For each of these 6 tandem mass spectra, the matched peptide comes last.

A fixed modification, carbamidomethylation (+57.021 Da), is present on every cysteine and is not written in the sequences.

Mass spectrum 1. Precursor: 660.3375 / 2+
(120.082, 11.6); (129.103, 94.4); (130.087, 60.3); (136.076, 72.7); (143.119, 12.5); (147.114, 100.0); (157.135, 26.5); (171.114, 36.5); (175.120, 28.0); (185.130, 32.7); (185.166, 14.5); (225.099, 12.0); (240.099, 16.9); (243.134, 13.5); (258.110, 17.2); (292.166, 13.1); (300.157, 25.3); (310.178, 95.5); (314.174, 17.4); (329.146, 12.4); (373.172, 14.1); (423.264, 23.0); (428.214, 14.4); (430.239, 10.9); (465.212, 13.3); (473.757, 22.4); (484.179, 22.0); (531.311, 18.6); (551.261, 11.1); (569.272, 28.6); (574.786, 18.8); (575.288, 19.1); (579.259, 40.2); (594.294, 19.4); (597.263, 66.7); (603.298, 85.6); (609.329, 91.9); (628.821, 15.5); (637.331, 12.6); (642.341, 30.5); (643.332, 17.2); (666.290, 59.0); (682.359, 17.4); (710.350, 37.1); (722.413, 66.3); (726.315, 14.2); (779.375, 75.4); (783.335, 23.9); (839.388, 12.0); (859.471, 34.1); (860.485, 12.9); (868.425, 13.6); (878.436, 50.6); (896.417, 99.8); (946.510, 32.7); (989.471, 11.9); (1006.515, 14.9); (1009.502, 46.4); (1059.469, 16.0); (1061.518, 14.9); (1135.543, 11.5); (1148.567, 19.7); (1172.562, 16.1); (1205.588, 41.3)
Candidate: LAEQVLSNCASK - very high
Fragment ions:
(120.082, 11.6) = ?; (129.103, 94.4) = y(1)-H2O; (130.087, 60.3) = y(1)-NH3; (136.076, 72.7) = ?; (143.119, 12.5) = ?; (147.114, 100.0) = y(1); (157.135, 26.5) = a(2); (171.114, 36.5) = ?; (175.120, 28.0) = ?; (185.130, 32.7) = b(2); (185.166, 14.5) = ?; (225.099, 12.0) = ?; (240.099, 16.9) = ?; (243.134, 13.5) = ?; (258.110, 17.2) = ?; (292.166, 13.1) = ?; (300.157, 25.3) = ?; (310.178, 95.5) = ?; (314.174, 17.4) = b(3); (329.146, 12.4) = internal AEQ; (373.172, 14.1) = ?; (423.264, 23.0) = ?; (428.214, 14.4) = internal AEQV; (430.239, 10.9) = ?; (465.212, 13.3) = y(4); (473.757, 22.4) = ?; (484.179, 22.0) = ?; (531.311, 18.6) = ?; (551.261, 11.1) = ?; (569.272, 28.6) = ?; (574.786, 18.8) = ?; (575.288, 19.1) = ?; (579.259, 40.2) = y(5); (594.294, 19.4) = ?; (597.263, 66.7) = ?; (603.298, 85.6) = ?; (609.329, 91.9) = ?; (628.821, 15.5) = ?; (637.331, 12.6) = ?; (642.341, 30.5) = ?; (643.332, 17.2) = ?; (666.290, 59.0) = y(6); (682.359, 17.4) = ?; (710.350, 37.1) = ?; (722.413, 66.3) = ?; (726.315, 14.2) = ?; (779.375, 75.4) = y(7); (783.335, 23.9) = ?; (839.388, 12.0) = ?; (859.471, 34.1) = ?; (860.485, 12.9) = ?; (868.425, 13.6) = ?; (878.436, 50.6) = y(8); (896.417, 99.8) = ?; (946.510, 32.7) = ?; (989.471, 11.9) = y(9)-NH3; (1006.515, 14.9) = y(9); (1009.502, 46.4) = ?; (1059.469, 16.0) = ?; (1061.518, 14.9) = ?; (1135.543, 11.5) = y(10); (1148.567, 19.7) = ?; (1172.562, 16.1) = ?; (1205.588, 41.3) = ?
Likely also present: IGSDSHIGEIYK [z=2] - b(2) 171.114, y(2) 310.178, b(4) 373.172, y(3) 423.264, b(6) 597.263, y(5) 609.329, b(7) 710.350, y(6) 722.413, y(7) 859.471, b(9) 896.417, y(8) 946.510, b(10) 1009.502, y(10) 1148.567, b(11) 1172.562, y(11) 1205.588

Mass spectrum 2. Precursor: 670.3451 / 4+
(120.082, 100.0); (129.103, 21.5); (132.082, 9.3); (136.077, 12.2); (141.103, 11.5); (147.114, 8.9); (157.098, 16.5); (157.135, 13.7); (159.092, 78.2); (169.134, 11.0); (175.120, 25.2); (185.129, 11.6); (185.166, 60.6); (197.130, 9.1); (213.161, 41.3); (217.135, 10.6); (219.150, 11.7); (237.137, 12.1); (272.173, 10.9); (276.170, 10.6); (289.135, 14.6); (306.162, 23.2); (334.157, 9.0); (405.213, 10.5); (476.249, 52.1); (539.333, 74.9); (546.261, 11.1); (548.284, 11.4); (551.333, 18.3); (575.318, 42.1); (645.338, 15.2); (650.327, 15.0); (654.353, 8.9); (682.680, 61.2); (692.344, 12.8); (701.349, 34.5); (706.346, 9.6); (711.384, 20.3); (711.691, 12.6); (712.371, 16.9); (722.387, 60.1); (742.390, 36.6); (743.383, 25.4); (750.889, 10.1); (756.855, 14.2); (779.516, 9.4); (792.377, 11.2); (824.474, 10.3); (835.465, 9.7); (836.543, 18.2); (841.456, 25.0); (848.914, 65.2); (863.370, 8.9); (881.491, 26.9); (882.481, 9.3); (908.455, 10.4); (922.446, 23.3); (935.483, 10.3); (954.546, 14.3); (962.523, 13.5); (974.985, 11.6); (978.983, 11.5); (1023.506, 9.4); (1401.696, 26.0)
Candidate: IATMELFRPHGEAQDFLFVATER - high
Fragment ions:
(120.082, 100.0) = imm(F); (129.103, 21.5) = ?; (132.082, 9.3) = ?; (136.077, 12.2) = ?; (141.103, 11.5) = ?; (147.114, 8.9) = ?; (157.098, 16.5) = ?; (157.135, 13.7) = a(2); (159.092, 78.2) = ?; (169.134, 11.0) = ?; (175.120, 25.2) = y(1); (185.129, 11.6) = b(2); (185.166, 60.6) = ?; (197.130, 9.1) = ?; (213.161, 41.3) = ?; (217.135, 10.6) = ?; (219.150, 11.7) = ?; (237.137, 12.1) = ?; (272.173, 10.9) = ?; (276.170, 10.6) = ?; (289.135, 14.6) = ?; (306.162, 23.2) = ?; (334.157, 9.0) = ?; (405.213, 10.5) = y(3); (476.249, 52.1) = y(4); (539.333, 74.9) = ?; (546.261, 11.1) = b(5); (548.284, 11.4) = ?; (551.333, 18.3) = ?; (575.318, 42.1) = y(5); (645.338, 15.2) = ?; (650.327, 15.0) = ?; (654.353, 8.9) = ?; (682.680, 61.2) = ?; (692.344, 12.8) = ?; (701.349, 34.5) = ?; (706.346, 9.6) = ?; (711.384, 20.3) = ?; (711.691, 12.6) = ?; (712.371, 16.9) = ?; (722.387, 60.1) = y(6); (742.390, 36.6) = ?; (743.383, 25.4) = ?; (750.889, 10.1) = ?; (756.855, 14.2) = ?; (779.516, 9.4) = ?; (792.377, 11.2) = ?; (824.474, 10.3) = ?; (835.465, 9.7) = y(7); (836.543, 18.2) = ?; (841.456, 25.0) = ?; (848.914, 65.2) = b(15)²⁺; (863.370, 8.9) = ?; (881.491, 26.9) = ?; (882.481, 9.3) = ?; (908.455, 10.4) = ?; (922.446, 23.3) = b(16)²⁺; (935.483, 10.3) = ?; (954.546, 14.3) = ?; (962.523, 13.5) = b(8); (974.985, 11.6) = ?; (978.983, 11.5) = b(17)²⁺; (1023.506, 9.4) = ?; (1401.696, 26.0) = ?

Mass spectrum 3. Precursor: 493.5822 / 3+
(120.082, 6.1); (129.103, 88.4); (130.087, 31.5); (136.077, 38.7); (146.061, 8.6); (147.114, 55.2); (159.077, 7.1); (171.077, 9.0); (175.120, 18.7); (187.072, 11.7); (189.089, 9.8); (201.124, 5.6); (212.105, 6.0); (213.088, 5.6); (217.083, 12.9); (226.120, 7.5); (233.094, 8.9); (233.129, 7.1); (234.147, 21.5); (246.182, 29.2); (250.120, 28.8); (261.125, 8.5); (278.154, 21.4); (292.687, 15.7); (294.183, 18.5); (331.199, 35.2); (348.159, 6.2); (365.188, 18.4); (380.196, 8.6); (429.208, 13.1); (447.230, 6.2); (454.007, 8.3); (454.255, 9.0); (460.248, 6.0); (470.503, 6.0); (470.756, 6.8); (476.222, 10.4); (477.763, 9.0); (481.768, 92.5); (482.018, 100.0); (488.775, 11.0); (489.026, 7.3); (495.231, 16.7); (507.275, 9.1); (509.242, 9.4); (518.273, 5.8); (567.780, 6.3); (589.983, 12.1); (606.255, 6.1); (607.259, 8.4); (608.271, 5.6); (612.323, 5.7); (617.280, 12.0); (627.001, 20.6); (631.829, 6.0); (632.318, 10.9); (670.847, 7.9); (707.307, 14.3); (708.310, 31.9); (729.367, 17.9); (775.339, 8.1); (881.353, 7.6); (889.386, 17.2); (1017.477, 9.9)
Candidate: TDKNDRPYQDVK - high
Fragment ions:
(120.082, 6.1) = ?; (129.103, 88.4) = y(1)-H2O; (130.087, 31.5) = y(1)-NH3; (136.077, 38.7) = imm(Y); (146.061, 8.6) = ?; (147.114, 55.2) = y(1); (159.077, 7.1) = ?; (171.077, 9.0) = ?; (175.120, 18.7) = ?; (187.072, 11.7) = ?; (189.089, 9.8) = a(2); (201.124, 5.6) = ?; (212.105, 6.0) = ?; (213.088, 5.6) = ?; (217.083, 12.9) = b(2); (226.120, 7.5) = ?; (233.094, 8.9) = ?; (233.129, 7.1) = ?; (234.147, 21.5) = ?; (246.182, 29.2) = y(2); (250.120, 28.8) = ?; (261.125, 8.5) = ?; (278.154, 21.4) = ?; (292.687, 15.7) = ?; (294.183, 18.5) = ?; (331.199, 35.2) = ?; (348.159, 6.2) = ?; (365.188, 18.4) = ?; (380.196, 8.6) = ?; (429.208, 13.1) = ?; (447.230, 6.2) = ?; (454.007, 8.3) = ?; (454.255, 9.0) = ?; (460.248, 6.0) = ?; (470.503, 6.0) = ?; (470.756, 6.8) = ?; (476.222, 10.4) = ?; (477.763, 9.0) = ?; (481.768, 92.5) = ?; (482.018, 100.0) = ?; (488.775, 11.0) = ?; (489.026, 7.3) = ?; (495.231, 16.7) = ?; (507.275, 9.1) = ?; (509.242, 9.4) = ?; (518.273, 5.8) = ?; (567.780, 6.3) = y(9)²⁺; (589.983, 12.1) = ?; (606.255, 6.1) = ?; (607.259, 8.4) = ?; (608.271, 5.6) = b(10)-H2O²⁺; (612.323, 5.7) = ?; (617.280, 12.0) = b(10)²⁺; (627.001, 20.6) = ?; (631.829, 6.0) = y(10)²⁺; (632.318, 10.9) = ?; (670.847, 7.9) = ?; (707.307, 14.3) = ?; (708.310, 31.9) = ?; (729.367, 17.9) = ?; (775.339, 8.1) = ?; (881.353, 7.6) = ?; (889.386, 17.2) = ?; (1017.477, 9.9) = ?

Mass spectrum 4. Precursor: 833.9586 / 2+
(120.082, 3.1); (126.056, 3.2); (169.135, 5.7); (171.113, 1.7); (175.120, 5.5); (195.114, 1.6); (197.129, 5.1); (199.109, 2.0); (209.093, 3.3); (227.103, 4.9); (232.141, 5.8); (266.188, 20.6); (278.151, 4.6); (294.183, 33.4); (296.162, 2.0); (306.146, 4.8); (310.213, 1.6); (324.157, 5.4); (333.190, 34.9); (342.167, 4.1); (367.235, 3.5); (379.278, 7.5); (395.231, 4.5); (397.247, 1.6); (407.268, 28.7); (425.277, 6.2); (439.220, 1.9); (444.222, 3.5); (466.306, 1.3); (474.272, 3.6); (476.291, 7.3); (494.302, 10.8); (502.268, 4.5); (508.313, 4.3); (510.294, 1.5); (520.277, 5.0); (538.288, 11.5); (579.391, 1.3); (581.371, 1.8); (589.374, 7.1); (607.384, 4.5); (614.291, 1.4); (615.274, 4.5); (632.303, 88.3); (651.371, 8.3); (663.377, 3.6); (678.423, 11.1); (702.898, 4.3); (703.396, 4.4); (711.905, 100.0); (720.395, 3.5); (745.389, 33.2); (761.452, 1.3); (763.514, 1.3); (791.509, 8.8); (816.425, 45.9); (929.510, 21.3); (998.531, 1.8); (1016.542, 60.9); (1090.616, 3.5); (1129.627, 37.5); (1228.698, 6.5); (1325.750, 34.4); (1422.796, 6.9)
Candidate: [Acetyl]-TTPPVLSLALPSDTGR - very high
Fragment ions:
(120.082, 3.1) = ?; (126.056, 3.2) = ?; (169.135, 5.7) = internal PV-CO; (171.113, 1.7) = internal TP-CO; (175.120, 5.5) = y(1); (195.114, 1.6) = internal PP; (197.129, 5.1) = internal PV; (199.109, 2.0) = internal TP; (209.093, 3.3) = ?; (227.103, 4.9) = b(2)-H2O; (232.141, 5.8) = y(2); (266.188, 20.6) = ?; (278.151, 4.6) = internal TPP-H2O; (294.183, 33.4) = internal PPV; (296.162, 2.0) = internal TPP; (306.146, 4.8) = ?; (310.213, 1.6) = internal PVL; (324.157, 5.4) = b(3)-H2O; (333.190, 34.9) = y(3); (342.167, 4.1) = b(3); (367.235, 3.5) = ?; (379.278, 7.5) = ?; (395.231, 4.5) = internal TPPV; (397.247, 1.6) = internal PVLS; (407.268, 28.7) = internal PPVL; (425.277, 6.2) = ?; (439.220, 1.9) = b(4); (444.222, 3.5) = ?; (466.306, 1.3) = ?; (474.272, 3.6) = ?; (476.291, 7.3) = ?; (494.302, 10.8) = internal PPVLS; (502.268, 4.5) = ?; (508.313, 4.3) = ?; (510.294, 1.5) = a(5); (520.277, 5.0) = b(5)-H2O; (538.288, 11.5) = b(5); (579.391, 1.3) = ?; (581.371, 1.8) = internal PVLSLA; (589.374, 7.1) = ?; (607.384, 4.5) = internal PPVLSL; (614.291, 1.4) = y(6)-H2O; (615.274, 4.5) = y(6)-NH3; (632.303, 88.3) = y(6); (651.371, 8.3) = b(6); (663.377, 3.6) = y(13)²⁺; (678.423, 11.1) = ?; (702.898, 4.3) = y(14)-H2O²⁺; (703.396, 4.4) = y(14)-NH3²⁺; (711.905, 100.0) = y(14)²⁺; (720.395, 3.5) = b(7)-H2O; (745.389, 33.2) = y(7); (761.452, 1.3) = ?; (763.514, 1.3) = ?; (791.509, 8.8) = ?; (816.425, 45.9) = y(8); (929.510, 21.3) = y(9); (998.531, 1.8) = y(10)-H2O; (1016.542, 60.9) = y(10); (1090.616, 3.5) = ?; (1129.627, 37.5) = y(11); (1228.698, 6.5) = y(12); (1325.750, 34.4) = y(13); (1422.796, 6.9) = y(14)

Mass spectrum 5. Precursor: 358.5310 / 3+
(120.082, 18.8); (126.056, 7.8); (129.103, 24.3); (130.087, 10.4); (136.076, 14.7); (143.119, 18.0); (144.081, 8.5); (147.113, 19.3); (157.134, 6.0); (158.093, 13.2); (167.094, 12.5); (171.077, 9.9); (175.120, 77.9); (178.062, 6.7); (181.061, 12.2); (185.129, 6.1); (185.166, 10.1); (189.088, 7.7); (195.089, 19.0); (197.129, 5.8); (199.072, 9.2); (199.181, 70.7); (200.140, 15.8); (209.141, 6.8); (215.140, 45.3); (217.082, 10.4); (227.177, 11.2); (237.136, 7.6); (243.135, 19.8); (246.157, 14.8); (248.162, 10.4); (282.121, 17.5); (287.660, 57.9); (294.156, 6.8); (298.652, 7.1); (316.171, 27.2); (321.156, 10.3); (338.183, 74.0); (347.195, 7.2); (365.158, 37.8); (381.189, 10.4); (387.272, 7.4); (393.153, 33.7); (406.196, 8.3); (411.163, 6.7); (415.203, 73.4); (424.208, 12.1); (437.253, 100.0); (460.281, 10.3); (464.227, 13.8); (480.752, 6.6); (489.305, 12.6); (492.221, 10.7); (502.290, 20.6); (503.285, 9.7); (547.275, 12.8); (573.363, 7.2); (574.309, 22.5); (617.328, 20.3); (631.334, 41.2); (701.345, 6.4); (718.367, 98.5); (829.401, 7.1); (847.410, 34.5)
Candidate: LLESGHVYR - very high
Fragment ions:
(120.082, 18.8) = ?; (126.056, 7.8) = ?; (129.103, 24.3) = ?; (130.087, 10.4) = ?; (136.076, 14.7) = imm(Y); (143.119, 18.0) = ?; (144.081, 8.5) = ?; (147.113, 19.3) = ?; (157.134, 6.0) = ?; (158.093, 13.2) = y(1)-NH3; (167.094, 12.5) = internal GH-CO; (171.077, 9.9) = ?; (175.120, 77.9) = y(1); (178.062, 6.7) = ?; (181.061, 12.2) = ?; (185.129, 6.1) = ?; (185.166, 10.1) = ?; (189.088, 7.7) = internal ES-CO; (195.089, 19.0) = internal GH; (197.129, 5.8) = ?; (199.072, 9.2) = internal ES-H2O; (199.181, 70.7) = a(2); (200.140, 15.8) = ?; (209.141, 6.8) = internal HV-CO; (215.140, 45.3) = internal LE-CO; (217.082, 10.4) = internal ES; (227.177, 11.2) = b(2); (237.136, 7.6) = internal HV; (243.135, 19.8) = internal LE; (246.157, 14.8) = ?; (248.162, 10.4) = ?; (282.121, 17.5) = internal SGH; (287.660, 57.9) = y(4)²⁺; (294.156, 6.8) = internal GHV; (298.652, 7.1) = ?; (316.171, 27.2) = y(5)²⁺; (321.156, 10.3) = y(2)-NH3; (338.183, 74.0) = y(2); (347.195, 7.2) = ?; (365.158, 37.8) = ?; (381.189, 10.4) = internal SGHV; (387.272, 7.4) = ?; (393.153, 33.7) = ?; (406.196, 8.3) = ?; (411.163, 6.7) = internal ESGH; (415.203, 73.4) = y(7)-H2O²⁺; (424.208, 12.1) = y(7)²⁺; (437.253, 100.0) = y(3); (460.281, 10.3) = ?; (464.227, 13.8) = ?; (480.752, 6.6) = y(8)²⁺; (489.305, 12.6) = ?; (492.221, 10.7) = ?; (502.290, 20.6) = ?; (503.285, 9.7) = ?; (547.275, 12.8) = ?; (573.363, 7.2) = ?; (574.309, 22.5) = y(4); (617.328, 20.3) = ?; (631.334, 41.2) = y(5); (701.345, 6.4) = y(6)-NH3; (718.367, 98.5) = y(6); (829.401, 7.1) = y(7)-H2O; (847.410, 34.5) = y(7)

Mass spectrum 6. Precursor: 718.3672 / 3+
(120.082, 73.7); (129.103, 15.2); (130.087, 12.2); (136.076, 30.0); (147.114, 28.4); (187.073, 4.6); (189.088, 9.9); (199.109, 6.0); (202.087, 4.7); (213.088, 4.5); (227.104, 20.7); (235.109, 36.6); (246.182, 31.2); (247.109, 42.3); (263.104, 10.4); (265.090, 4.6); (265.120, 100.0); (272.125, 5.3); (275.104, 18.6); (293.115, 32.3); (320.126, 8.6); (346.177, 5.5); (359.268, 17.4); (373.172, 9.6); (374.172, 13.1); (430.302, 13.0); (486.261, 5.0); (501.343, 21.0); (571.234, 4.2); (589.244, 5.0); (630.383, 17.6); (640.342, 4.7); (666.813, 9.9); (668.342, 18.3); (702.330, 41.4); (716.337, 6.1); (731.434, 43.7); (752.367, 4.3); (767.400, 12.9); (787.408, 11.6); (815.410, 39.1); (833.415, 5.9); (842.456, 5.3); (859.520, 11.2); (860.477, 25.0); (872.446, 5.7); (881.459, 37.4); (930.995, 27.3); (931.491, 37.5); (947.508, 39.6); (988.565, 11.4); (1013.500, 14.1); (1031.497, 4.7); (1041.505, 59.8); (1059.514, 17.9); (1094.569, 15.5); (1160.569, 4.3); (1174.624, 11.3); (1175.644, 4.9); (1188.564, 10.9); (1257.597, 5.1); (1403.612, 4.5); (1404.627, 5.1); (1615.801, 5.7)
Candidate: EYVGDRLPEFSETEAALVK - very high
Fragment ions:
(120.082, 73.7) = imm(F); (129.103, 15.2) = y(1)-H2O; (130.087, 12.2) = y(1)-NH3; (136.076, 30.0) = imm(Y); (147.114, 28.4) = y(1); (187.073, 4.6) = ?; (189.088, 9.9) = ?; (199.109, 6.0) = internal PE-CO; (202.087, 4.7) = ?; (213.088, 4.5) = ?; (227.104, 20.7) = internal PE; (235.109, 36.6) = internal FS; (246.182, 31.2) = y(2); (247.109, 42.3) = ?; (263.104, 10.4) = ?; (265.090, 4.6) = ?; (265.120, 100.0) = a(2); (272.125, 5.3) = internal VGD; (275.104, 18.6) = b(2)-H2O; (293.115, 32.3) = b(2); (320.126, 8.6) = ?; (346.177, 5.5) = ?; (359.268, 17.4) = y(3); (373.172, 9.6) = internal TEAA; (374.172, 13.1) = b(3)-H2O; (430.302, 13.0) = y(4); (486.261, 5.0) = ?; (501.343, 21.0) = y(5); (571.234, 4.2) = ?; (589.244, 5.0) = ?; (630.383, 17.6) = y(6); (640.342, 4.7) = ?; (666.813, 9.9) = ?; (668.342, 18.3) = ?; (702.330, 41.4) = b(6)-H2O; (716.337, 6.1) = ?; (731.434, 43.7) = y(7); (752.367, 4.3) = ?; (767.400, 12.9) = ?; (787.408, 11.6) = ?; (815.410, 39.1) = b(7)-H2O; (833.415, 5.9) = b(7); (842.456, 5.3) = y(8)-H2O; (859.520, 11.2) = ?; (860.477, 25.0) = y(8); (872.446, 5.7) = y(16)-H2O²⁺; (881.459, 37.4) = y(16)²⁺; (930.995, 27.3) = y(17)²⁺; (931.491, 37.5) = y(17)²⁺ iso1; (947.508, 39.6) = y(9); (988.565, 11.4) = ?; (1013.500, 14.1) = ?; (1031.497, 4.7) = ?; (1041.505, 59.8) = b(9)-H2O; (1059.514, 17.9) = b(9); (1094.569, 15.5) = y(10); (1160.569, 4.3) = ?; (1174.624, 11.3) = ?; (1175.644, 4.9) = ?; (1188.564, 10.9) = b(10)-H2O; (1257.597, 5.1) = ?; (1403.612, 4.5) = ?; (1404.627, 5.1) = ?; (1615.801, 5.7) = ?

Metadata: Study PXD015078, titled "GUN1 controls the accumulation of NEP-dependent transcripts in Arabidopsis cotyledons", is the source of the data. The sample was prepared from Arabidopsis thaliana. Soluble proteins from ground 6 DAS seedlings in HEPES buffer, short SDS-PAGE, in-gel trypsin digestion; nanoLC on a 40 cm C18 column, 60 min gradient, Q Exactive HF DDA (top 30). For digestion, trypsin was used.